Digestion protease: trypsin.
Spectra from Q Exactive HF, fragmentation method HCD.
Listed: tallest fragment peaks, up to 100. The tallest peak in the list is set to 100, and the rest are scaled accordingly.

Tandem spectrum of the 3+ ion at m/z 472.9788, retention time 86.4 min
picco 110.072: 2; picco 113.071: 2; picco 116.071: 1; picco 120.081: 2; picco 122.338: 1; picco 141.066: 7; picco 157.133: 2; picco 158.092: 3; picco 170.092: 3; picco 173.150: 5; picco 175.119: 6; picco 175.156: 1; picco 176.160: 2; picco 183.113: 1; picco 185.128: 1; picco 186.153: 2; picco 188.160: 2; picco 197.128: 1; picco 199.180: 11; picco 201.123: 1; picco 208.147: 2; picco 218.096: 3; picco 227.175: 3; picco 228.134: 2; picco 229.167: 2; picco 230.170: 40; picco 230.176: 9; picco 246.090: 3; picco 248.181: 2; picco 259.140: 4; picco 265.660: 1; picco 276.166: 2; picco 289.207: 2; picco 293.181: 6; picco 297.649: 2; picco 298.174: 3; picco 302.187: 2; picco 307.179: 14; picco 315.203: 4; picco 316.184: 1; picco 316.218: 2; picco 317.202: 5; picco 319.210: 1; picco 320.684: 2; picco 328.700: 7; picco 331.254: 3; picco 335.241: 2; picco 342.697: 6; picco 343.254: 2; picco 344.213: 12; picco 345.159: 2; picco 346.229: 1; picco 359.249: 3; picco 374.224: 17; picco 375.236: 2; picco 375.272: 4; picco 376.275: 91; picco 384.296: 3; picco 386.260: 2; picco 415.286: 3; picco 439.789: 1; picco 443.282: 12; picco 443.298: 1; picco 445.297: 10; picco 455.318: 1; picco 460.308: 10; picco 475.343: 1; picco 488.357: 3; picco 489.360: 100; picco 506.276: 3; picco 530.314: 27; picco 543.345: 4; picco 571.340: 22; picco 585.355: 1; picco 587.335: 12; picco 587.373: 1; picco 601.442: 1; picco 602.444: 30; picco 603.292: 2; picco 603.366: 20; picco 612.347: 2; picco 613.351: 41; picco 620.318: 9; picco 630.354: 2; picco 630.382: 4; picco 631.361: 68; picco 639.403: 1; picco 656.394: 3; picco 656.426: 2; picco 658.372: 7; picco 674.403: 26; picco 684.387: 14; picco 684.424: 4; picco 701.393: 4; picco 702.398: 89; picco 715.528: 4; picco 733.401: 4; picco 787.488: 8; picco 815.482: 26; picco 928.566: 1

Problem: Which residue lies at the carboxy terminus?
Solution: Lysine (K).

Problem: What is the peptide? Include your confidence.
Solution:
* [TMT6plex]-SGVGTALLLK[TMT6plex]: 0.99

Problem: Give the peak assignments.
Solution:
| m/z | ion |
|---|---|
| 376.275 | y1 |
| 489.360 | y2 |
| 602.444 | y3 |
| 715.528 | y4 |
| 317.202 | b1 |
| 374.224 | b2 |
| 530.314 | b4 |
| 631.361 | b5 |
| 702.398 | b6 |
| 815.482 | b7 |
| 928.566 | b8 |
| 359.249 | y1-NH3 |
| 613.351 | b5-H2O |
| 684.387 | b6-H2O |
| 289.207 | a1 |
| 346.229 | a2 |
| 445.297 | a3 |
| 603.366 | a5 |
| 674.403 | a6 |
| 787.488 | a7 |
| 157.133 | int(AL-CO) |
| 185.128 | int(AL) |
| 199.180 | int(LL-CO) |
| 227.175 | int(LL) |
| 230.170 | cleaved tag |

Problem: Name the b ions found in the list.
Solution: b1, b2, b4, b5, b6, b7 and b8.

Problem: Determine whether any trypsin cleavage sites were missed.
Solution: Zero missed sites.

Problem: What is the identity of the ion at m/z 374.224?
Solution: The ion b2 accounts for m/z 374.224: the first 2 residues (SG), charge 1+.